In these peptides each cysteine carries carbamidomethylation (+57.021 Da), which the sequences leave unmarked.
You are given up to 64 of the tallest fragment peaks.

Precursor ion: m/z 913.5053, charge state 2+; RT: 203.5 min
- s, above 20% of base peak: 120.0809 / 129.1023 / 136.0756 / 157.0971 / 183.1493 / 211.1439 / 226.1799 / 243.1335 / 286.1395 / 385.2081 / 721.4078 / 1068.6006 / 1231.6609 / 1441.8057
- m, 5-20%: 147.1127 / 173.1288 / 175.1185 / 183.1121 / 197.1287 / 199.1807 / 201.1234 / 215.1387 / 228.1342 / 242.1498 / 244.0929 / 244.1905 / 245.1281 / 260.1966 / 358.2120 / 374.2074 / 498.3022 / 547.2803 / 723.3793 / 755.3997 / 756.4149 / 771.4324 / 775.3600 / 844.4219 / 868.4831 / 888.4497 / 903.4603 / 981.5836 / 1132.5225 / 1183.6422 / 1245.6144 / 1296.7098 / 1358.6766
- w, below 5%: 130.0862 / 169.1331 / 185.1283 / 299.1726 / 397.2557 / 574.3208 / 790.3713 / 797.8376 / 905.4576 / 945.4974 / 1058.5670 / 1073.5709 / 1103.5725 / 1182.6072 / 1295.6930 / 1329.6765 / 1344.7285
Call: [Carbamyl]-IEVPLYSLLEQTHLK (99%)
Mods: carbamylation on the N-terminus
Calculated monoisotopic mass: 1824.9986 Da
Explained intensity: 64%
Source protein: Heat shock protein 105 kDa (HSPH1, Q92598)
Observed mass: 1824.996 Da
Assignments:
mz,ion
147.1127,y1
260.1966,y2
397.2557,y3
498.3022,y4
755.3997,y6
868.4831,y7
1068.6006,y9
1231.6609,y10
1441.8057,y12
721.4078,y12²⁺
157.0971,b1
286.1395,b2
385.2081,b3
130.0862,y1-NH3
129.1023,a1
169.1331,int(VP-CO)
173.1288,int(SL-CO)
183.1121,int(SL-H2O)
183.1493,int(PL-CO)
197.1287,int(VP)
201.1234,int(SL)
211.1439,int(PL)
215.1387,int(LE-CO)
243.1335,int(LE)
374.2074,int(PLY)
574.3208,int(PLYSL)
136.0756,immonium Y

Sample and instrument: Sampled organism(s): Homo sapiens. Sample details: run type: fraction series; strain: HEK293; material: cells; dose: 250 µg peptide; fraction: 01. Enzymatic digestion was performed using trypsin. Fragment ions were generated by HCD.